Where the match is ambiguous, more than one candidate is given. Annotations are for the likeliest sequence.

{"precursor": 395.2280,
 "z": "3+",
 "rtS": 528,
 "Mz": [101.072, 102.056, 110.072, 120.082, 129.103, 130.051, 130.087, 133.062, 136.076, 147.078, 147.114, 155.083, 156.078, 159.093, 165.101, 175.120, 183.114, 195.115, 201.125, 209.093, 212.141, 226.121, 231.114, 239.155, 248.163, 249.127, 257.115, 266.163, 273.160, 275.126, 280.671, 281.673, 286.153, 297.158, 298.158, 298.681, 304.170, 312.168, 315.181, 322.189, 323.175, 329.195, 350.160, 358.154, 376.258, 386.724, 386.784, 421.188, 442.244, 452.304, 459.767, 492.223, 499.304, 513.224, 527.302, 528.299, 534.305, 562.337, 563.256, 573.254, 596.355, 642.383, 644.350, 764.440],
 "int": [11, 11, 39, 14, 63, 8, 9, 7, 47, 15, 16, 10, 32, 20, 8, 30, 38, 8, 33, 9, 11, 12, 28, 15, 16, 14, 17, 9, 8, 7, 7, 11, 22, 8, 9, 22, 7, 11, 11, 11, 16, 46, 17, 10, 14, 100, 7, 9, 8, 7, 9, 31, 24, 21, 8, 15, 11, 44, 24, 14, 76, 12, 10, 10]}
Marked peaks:
175.120,y1 +R
329.195,y3 +PG
165.101,y3++
499.304,y5 +GL
596.355,y6 +P
298.681,y6++
459.767,y9++ +PPQ
528.299,y10++ +H
266.163,b2 +KH
312.168,y3-NH3
286.153,b5-NH3++
323.175,int(PPQ)
101.072,imm Q
110.072,imm H
Putative IDs:
#1 KHPPQPGLPGR | 90%
Mods: none
Elemental formula: C53H86N18O13
Measured neutral mass: 1182.662 Da
Peptide ends: one end was not made by the enzyme

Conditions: The sample was sourced from Desulfofundulus sp. TPOSR. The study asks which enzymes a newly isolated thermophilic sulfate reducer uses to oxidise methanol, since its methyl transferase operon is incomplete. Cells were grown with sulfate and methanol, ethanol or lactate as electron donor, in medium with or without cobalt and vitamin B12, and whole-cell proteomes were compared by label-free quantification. Recorded for this sample: strain: TPOSR (DSM 110707); genome: GCF_011393055.1; material: cells; time: mid-exponential phase. Cleavage enzyme: trypsin. These are HCD spectra acquired on Orbitrap Exploris 480.